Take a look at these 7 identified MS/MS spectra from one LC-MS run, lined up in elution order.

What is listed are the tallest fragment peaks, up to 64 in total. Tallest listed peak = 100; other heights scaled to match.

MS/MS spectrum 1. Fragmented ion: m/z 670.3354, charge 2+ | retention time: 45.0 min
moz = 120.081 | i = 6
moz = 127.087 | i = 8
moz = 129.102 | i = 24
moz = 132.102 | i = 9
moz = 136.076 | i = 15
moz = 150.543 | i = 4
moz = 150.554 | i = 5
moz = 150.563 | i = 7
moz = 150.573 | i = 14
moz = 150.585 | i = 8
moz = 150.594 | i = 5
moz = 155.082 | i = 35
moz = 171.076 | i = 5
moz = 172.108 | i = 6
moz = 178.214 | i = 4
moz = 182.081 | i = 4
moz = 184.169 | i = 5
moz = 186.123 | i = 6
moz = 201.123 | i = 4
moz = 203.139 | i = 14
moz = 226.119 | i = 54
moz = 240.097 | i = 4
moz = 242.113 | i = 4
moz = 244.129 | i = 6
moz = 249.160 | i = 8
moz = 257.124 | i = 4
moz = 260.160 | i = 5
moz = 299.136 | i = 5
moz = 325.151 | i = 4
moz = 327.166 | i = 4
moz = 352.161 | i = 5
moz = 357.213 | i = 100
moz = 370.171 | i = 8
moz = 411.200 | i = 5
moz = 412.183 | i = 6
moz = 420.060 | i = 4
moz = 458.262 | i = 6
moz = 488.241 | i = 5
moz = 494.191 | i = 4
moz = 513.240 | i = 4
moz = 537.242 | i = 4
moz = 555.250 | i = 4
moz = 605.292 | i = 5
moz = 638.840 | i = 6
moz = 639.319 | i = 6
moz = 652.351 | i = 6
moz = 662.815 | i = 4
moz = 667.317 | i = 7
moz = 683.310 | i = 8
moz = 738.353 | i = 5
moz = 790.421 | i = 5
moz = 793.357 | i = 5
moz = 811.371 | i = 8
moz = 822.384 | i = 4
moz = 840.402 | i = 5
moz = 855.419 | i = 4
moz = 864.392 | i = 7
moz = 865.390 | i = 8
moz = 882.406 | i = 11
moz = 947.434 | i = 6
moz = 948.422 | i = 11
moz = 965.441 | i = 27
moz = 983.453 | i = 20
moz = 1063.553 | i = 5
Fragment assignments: 132.102 = y1 +L, 203.139 = y2 +A, 260.160 = y3 +G, 357.213 = y4 +P, 458.262 = y5 +T, 242.113 = b3 +SGP, 299.136 = b4 +G, 370.171 = b5 +A, 555.250 = b7 +GQ, 683.310 = b8 +Q, 811.371 = b9 +Q, 882.406 = b10 +A, 983.453 = b11 +T, 352.161 = b5-H2O, 537.242 = b7-H2O, 793.357 = b9-H2O, 864.392 = b10-H2O, 965.441 = b11-H2O, 127.087 = int GP-CO, 155.082 = int GP, 226.119 = int PGA, 257.124 = int QQ, 327.166 = int ATPG, 411.200 = int PGAGQ, 865.390 = b10-H2O iso1
Suggested sequence: SGPGAGQQQATPGAL (prob. 0.99)
Mods: none | Elemental formula: C55H90N18O21 | Share of listed intensity explained: 60% | Protein's organism: Homo sapiens | Order taken from the database: S1-P3, G6-Q7

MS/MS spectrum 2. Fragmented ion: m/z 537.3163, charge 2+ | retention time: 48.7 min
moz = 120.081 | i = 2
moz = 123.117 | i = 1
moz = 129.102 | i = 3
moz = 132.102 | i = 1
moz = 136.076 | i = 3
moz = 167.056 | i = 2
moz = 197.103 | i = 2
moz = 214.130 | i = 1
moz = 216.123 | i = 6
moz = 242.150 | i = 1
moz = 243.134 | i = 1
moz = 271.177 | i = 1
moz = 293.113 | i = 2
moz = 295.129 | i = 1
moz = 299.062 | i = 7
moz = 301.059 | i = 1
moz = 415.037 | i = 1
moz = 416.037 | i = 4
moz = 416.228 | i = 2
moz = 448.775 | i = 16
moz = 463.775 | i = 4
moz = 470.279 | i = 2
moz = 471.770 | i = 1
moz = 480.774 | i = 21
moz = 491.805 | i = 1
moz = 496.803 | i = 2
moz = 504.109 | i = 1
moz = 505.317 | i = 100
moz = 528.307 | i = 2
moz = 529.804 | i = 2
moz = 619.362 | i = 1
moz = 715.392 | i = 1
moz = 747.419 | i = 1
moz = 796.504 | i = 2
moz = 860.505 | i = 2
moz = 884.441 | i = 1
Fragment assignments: 132.102 = y1 +L, 619.362 = y5, 747.419 = y6 +Q, 860.505 = y7 +L, 214.130 = b2 +GR, 715.392 = b6, 471.770 = b8++ +AR, 271.177 = y2-NH3, 796.504 = y7-CH4SO, 197.103 = b2-NH3, 505.317 = parent-CH4SO++, 528.307 = parent-H2O++
Suggested sequence: GRLQLM[Oxidation]ARL (prob. 0.90)
Mods: oxidation on M6 | Elemental formula: C45H84N16O12S | Share of listed intensity explained: 57% | Protein's organism: Homo sapiens | Order taken from the database: G1-R2, L5-M6, A7-R8

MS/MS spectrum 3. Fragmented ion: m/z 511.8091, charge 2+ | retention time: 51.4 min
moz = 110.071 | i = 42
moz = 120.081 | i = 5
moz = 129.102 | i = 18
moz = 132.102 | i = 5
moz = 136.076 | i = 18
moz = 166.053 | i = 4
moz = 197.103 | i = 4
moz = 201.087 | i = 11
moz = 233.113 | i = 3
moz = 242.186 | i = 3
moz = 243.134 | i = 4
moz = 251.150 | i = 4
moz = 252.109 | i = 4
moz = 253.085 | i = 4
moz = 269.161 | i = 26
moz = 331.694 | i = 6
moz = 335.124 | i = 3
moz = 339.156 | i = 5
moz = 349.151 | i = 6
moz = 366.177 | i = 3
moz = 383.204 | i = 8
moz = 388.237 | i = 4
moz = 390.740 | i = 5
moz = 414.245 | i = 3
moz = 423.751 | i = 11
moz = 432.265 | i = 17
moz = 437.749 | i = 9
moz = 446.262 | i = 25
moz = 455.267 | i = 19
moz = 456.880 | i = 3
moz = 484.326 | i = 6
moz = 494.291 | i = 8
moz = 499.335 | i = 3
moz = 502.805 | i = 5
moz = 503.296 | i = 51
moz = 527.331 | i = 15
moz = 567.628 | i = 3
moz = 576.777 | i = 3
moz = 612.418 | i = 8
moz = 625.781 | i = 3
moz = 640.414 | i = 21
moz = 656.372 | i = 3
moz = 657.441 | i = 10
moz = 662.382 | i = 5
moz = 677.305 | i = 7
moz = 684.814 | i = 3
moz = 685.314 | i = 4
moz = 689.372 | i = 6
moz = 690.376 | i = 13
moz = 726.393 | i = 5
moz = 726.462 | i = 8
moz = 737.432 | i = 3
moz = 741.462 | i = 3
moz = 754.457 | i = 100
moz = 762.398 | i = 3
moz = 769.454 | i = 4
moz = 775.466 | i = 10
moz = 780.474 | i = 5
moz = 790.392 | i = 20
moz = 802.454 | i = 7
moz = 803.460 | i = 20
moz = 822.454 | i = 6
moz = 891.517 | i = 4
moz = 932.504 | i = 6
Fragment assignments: 132.102 = y1 +L, 269.161 = y2 +H, 383.204 = y3 +N, 414.245 = b4, 527.331 = b5 +I, 640.414 = b6 +I, 754.457 = b7 +N, 891.517 = b8 +H, 446.262 = b8++, 251.150 = y2-H2O, 366.177 = y3-NH3, 197.103 = b2-NH3, 737.432 = b7-NH3, 437.749 = b8-NH3++, 499.335 = a5, 612.418 = a6, 726.462 = a7, 502.805 = parent-H2O++, 503.296 = parent-NH3++, 252.109 = int NH, 110.071 = H immonium
Suggested sequence: GRSLIINHL (prob. 0.85) or REKILNHL (prob. 0.15)
Mods: none | Elemental formula: C45H79N15O12 | Share of listed intensity explained: 53% | Protein's organism: Homo sapiens | Order taken from the database: G1-L4

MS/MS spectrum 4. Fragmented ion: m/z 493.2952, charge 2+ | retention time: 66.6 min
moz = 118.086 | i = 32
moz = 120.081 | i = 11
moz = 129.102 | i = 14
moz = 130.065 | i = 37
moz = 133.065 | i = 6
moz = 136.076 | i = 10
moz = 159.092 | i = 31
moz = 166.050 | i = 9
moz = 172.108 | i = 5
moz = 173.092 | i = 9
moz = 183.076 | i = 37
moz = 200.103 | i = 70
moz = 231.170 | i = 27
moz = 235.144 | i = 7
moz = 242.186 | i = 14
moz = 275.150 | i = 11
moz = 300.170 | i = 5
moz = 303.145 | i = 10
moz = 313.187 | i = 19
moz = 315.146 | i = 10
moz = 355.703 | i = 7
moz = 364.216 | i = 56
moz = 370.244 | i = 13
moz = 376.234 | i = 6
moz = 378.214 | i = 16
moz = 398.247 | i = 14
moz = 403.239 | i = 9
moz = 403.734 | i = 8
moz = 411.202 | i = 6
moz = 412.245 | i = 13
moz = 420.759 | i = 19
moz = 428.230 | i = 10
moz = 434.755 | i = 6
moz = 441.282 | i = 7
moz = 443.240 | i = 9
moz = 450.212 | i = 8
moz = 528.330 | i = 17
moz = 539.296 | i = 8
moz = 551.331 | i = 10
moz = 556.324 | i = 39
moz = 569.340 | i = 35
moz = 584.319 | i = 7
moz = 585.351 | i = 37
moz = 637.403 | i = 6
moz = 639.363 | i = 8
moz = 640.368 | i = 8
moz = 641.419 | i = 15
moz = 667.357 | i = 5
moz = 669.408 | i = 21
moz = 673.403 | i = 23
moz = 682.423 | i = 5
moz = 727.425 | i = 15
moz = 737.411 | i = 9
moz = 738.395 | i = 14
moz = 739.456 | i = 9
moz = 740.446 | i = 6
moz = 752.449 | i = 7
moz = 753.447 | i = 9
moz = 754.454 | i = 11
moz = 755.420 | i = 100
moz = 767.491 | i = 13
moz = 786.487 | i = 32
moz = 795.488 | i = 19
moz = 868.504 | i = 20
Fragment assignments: 118.086 = y1 +V, 231.170 = y2 +L, 673.403 = y5 +KQW, 786.487 = y6 +L, 200.103 = b2 +AQ, 313.187 = b3 +L, 441.282 = b4 +K, 569.340 = b5 +Q, 755.420 = b6 +W, 378.214 = b6++, 868.504 = b7 +L, 434.755 = b7++, 183.076 = b2-NH3, 551.331 = b5-H2O, 737.411 = b6-H2O, 738.395 = b6-NH3, 172.108 = a2, 727.425 = a6, 242.186 = int LK, 300.170 = int WL, 315.146 = int QW, 370.244 = int QLK, 428.230 = int QWL, 443.240 = int KQW, 556.324 = int LKQW, 159.092 = W immonium
Suggested sequence: AQLKQWLV (prob. 0.99)
Mods: none | Elemental formula: C47H76N12O11 | Share of listed intensity explained: 56% | Protein's organism: Homo sapiens | Order taken from the database: A1-Q2

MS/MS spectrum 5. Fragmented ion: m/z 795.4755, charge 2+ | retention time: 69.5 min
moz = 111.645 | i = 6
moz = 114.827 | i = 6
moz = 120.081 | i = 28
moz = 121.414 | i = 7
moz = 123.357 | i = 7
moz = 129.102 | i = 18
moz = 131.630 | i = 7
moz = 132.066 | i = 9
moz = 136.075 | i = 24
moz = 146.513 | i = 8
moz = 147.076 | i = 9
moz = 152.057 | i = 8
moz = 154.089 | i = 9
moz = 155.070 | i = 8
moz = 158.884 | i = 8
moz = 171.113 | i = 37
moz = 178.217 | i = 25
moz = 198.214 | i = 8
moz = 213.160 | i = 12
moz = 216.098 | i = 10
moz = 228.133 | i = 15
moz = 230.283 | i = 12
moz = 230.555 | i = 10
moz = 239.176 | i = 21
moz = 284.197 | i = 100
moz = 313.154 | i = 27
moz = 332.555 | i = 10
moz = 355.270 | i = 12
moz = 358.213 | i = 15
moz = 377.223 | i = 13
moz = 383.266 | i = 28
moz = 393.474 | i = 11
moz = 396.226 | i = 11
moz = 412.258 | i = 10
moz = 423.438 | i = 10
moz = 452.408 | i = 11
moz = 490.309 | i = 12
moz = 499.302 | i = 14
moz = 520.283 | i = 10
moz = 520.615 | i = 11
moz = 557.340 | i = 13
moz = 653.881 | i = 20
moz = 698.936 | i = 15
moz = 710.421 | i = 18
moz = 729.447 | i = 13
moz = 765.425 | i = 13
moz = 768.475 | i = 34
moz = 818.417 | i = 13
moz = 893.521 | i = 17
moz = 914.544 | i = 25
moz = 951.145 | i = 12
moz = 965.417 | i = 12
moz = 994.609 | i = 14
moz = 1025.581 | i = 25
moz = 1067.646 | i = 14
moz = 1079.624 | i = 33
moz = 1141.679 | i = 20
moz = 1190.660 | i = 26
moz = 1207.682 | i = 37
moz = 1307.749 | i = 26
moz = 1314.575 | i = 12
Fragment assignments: 313.154 = y2 +FF, 765.425 = y6, 893.521 = y7 +K, 1079.624 = y9 +SV, 1207.682 = y10 +Q, 653.881 = y11++ +V, 710.421 = y12++ +I, 171.113 = b2 +VA, 284.197 = b3 +I, 383.266 = b4 +V, 1067.646 = b10, 1190.660 = y10-NH3, 355.270 = a4, 358.213 = int PLF, 412.258 = int AIVQ, 120.081 = F immonium
Suggested sequence: VAIVQSVKNKPLFF (prob. 0.99)
Mods: none | Elemental formula: C77H124N18O18 | Share of listed intensity explained: 42% | Protein's organism: Homo sapiens | Order taken from the database: V1-A2, S6-V7, N9-K10, P11-L12

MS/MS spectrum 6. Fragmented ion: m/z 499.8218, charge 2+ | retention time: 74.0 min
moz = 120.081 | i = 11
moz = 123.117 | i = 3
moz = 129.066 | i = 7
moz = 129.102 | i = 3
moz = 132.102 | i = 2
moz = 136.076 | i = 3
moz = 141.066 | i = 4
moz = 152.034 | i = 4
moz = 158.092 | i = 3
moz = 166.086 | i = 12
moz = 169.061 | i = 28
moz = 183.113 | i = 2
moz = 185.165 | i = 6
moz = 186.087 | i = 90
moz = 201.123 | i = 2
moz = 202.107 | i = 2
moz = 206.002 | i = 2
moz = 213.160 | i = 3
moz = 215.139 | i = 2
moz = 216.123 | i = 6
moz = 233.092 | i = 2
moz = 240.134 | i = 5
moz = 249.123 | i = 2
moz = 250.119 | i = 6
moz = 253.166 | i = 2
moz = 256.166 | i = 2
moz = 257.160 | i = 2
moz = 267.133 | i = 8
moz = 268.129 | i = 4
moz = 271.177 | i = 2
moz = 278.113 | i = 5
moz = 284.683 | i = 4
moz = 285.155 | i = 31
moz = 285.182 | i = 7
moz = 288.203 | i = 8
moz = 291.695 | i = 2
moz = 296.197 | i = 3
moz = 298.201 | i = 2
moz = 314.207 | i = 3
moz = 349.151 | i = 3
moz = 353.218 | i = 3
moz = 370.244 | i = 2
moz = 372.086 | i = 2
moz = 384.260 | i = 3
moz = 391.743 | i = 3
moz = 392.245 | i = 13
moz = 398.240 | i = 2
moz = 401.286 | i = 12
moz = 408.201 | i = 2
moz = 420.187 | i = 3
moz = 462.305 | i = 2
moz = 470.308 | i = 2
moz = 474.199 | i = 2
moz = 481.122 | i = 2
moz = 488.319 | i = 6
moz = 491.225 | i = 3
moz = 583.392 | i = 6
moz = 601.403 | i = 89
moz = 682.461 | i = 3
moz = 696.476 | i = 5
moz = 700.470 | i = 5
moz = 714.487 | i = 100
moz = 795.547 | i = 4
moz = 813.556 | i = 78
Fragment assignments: 132.102 = y1 +I, 288.203 = y2 +R, 401.286 = y3 +L, 601.403 = y5 +TV, 714.487 = y6 +L, 813.556 = y7 +V, 186.087 = b2 +GQ, 285.155 = b3 +V, 398.240 = b4 +L, 271.177 = y2-NH3, 384.260 = y3-NH3, 583.392 = y5-H2O, 696.476 = y6-H2O, 795.547 = y7-H2O, 462.305 = y8-H2O++, 169.061 = b2-NH3, 268.129 = b3-NH3, 158.092 = a2, 257.160 = a3, 370.244 = a4, 183.113 = int TV-H2O, 185.165 = int VL-CO, 201.123 = int TV, 213.160 = int VL, 215.139 = int LT, 296.197 = int VLT-H2O, 314.207 = int VLT, 470.308 = int TVLR
Suggested sequence: GQVLTVLRI (prob. 0.95)
Mods: none | Elemental formula: C45H83N13O12 | Share of listed intensity explained: 76% | Protein's organism: Homo sapiens | Order taken from the database: G1-Q2, T5-V6

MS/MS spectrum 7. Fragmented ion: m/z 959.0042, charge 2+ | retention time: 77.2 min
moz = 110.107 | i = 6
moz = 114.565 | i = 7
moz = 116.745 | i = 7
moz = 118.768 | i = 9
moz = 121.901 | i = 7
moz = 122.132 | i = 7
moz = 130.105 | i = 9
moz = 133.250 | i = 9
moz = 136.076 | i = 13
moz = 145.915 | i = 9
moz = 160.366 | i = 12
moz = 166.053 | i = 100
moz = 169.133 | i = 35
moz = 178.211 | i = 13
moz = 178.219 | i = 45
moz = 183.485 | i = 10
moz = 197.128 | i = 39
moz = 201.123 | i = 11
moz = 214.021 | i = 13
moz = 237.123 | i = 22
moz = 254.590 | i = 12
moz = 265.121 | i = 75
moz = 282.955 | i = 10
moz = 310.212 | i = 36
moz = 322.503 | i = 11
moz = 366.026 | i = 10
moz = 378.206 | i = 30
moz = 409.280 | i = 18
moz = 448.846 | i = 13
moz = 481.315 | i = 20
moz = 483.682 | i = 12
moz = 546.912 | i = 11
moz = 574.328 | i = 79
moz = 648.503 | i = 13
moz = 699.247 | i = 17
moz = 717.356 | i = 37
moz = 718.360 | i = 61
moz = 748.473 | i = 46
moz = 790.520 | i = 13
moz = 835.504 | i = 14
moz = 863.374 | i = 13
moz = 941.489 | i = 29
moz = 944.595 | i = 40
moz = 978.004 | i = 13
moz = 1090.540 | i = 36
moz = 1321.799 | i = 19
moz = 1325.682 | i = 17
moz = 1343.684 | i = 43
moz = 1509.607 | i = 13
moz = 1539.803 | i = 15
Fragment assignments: 166.053 = y1 +M[Oxidation], 378.206 = y3 +LV, 574.328 = y5 +PV, 1321.799 = y13, 265.121 = b2 +YT, 863.374 = b8, 1090.540 = b10 +KV, 1343.684 = b13 +GPV, 1539.803 = b15 +PV, 201.123 = y2-CH4SO, 1325.682 = b13-H2O, 237.123 = a2, 310.212 = int PVL, 409.280 = int VPVL, 136.076 = Y immonium
Suggested sequence: YTEDSPGLKVGPVPVLVM[Oxidation] (prob. 0.90)
Mods: oxidation on M18 | Elemental formula: C87H141N19O27S | Share of listed intensity explained: 45% | Protein's organism: Homo sapiens | Order taken from the database: Y1-T2, E3-S5, P6-L8, K9-V10, G11-V13, P14-V15, L16-V17

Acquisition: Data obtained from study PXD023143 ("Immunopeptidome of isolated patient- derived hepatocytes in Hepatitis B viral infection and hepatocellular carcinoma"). The sample was prepared from Homo sapiens. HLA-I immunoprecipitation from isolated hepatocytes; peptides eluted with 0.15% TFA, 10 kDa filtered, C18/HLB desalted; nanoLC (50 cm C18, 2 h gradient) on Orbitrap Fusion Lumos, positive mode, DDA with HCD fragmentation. Experimental condition: extract: HLA-I bound peptides (immunoprecipitation). Protease treatment was omitted before the peptides were measured. How were the spectra acquired? On Orbitrap Fusion Lumos, using HCD.